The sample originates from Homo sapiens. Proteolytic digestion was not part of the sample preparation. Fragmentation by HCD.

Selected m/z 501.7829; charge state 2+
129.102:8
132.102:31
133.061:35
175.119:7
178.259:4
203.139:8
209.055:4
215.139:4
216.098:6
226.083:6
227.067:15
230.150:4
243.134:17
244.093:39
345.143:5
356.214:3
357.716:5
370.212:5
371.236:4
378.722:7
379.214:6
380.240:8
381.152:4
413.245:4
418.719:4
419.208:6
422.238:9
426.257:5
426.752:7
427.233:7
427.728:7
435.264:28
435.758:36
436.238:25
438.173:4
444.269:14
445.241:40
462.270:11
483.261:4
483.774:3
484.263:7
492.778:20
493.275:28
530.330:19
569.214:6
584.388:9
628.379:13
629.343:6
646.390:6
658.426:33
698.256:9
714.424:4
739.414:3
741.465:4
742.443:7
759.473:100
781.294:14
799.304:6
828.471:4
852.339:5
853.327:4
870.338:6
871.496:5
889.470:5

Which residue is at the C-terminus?
L/I = leucine or isoleucine.

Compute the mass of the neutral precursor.
1001.551 Da; that is (m/z − 1.00728) times 2.

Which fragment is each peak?
132.102: y_1+ +L, 530.330: y_4+ +RLE, 658.426: y_5+ +K, 759.473: y_6+ +T, 380.240: y_6++, 444.269: y_7++ +Q, 244.093: b_2+ +DQ, 345.143: b_3+ +T, 629.343: b_5+ +KR, 436.238: b_7++ +LE, 243.134: y_2-H2O+, 356.214: y_3-H2O+, 741.465: y_6-H2O+, 742.443: y_6-NH3+, 371.236: y_6-H2O++, 435.264: y_7-H2O++, 435.758: y_7-NH3++, 226.083: b_2-H2O+, 227.067: b_2-NH3+, 427.233: b_7-H2O++, 216.098: a_2+, 492.778: parent-H2O++, 493.275: parent-NH3++, 230.150: int(TK)

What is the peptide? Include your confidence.
DQTKRLEL
Reliability: very strong

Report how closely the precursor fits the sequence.
The theoretical m/z is 501.7826, which gives an error of +0.7 ppm.

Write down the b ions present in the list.
b2, b3, b5 and b7.

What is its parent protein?
Kinesin-like protein KIF3B (KIF3B, O15066), residues 159 to 166.